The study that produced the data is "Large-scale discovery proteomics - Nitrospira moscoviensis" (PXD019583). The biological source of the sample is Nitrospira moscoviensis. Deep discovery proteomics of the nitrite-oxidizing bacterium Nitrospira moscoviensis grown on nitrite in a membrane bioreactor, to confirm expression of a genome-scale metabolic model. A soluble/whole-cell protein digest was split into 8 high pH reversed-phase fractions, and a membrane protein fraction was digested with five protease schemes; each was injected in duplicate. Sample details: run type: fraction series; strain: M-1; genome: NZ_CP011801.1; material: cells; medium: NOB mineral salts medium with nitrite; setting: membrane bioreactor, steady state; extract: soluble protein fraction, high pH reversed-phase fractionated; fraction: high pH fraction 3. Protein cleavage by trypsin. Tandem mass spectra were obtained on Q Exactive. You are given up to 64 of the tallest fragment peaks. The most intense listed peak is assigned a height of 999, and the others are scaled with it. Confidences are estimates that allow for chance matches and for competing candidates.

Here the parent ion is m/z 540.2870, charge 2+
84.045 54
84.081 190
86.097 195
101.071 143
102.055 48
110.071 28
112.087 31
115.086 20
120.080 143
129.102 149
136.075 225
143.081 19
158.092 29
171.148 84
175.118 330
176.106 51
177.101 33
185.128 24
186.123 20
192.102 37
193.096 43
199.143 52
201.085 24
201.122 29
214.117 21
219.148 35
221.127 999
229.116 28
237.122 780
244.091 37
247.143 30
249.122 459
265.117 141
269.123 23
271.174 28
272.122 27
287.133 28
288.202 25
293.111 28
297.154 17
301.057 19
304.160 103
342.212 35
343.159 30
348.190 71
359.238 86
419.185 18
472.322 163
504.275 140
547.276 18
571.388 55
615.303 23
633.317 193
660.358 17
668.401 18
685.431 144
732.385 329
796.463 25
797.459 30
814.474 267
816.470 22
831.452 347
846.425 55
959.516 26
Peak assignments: 84.045 is imm(E-H2O); 86.097 is imm(L/I); 102.055 is imm(E); 112.087 is imm(R-NH3); 120.080 is imm(F); 158.092 is y1-NH3; 171.148 is int(VV-CO); 175.118 is y1; 199.143 is int(VV); 201.122 is int(SI); 219.148 is int(FV-CO); 221.127 is a2; 229.116 is int(VE); 247.143 is int(FV); 249.122 is b2; 287.133 is y2-NH3; 304.160 is y2; 348.190 is b3; 504.275 is y4; 615.303 is y5-H2O; 633.317 is y5; 732.385 is y6; 831.452 is y7
Top hit: TFVVESIER (confident)
PTMs: none
Molecular formula: C48H78N12O16
Calculated monoisotopic mass: 1078.5659 Da
From protein: DNA topoisomerase 1 (topA, A0A0K2G8P4)
Precursor neutral mass: 1078.559 Da
Residues whose order the peaks leave open: T1-F2, S6-I7
Probable second peptide in the scan: KYAAEVLGELKDER [z=3] - 419.185 is y3; 547.276 is y4; 846.425 is y7; 959.516 is y8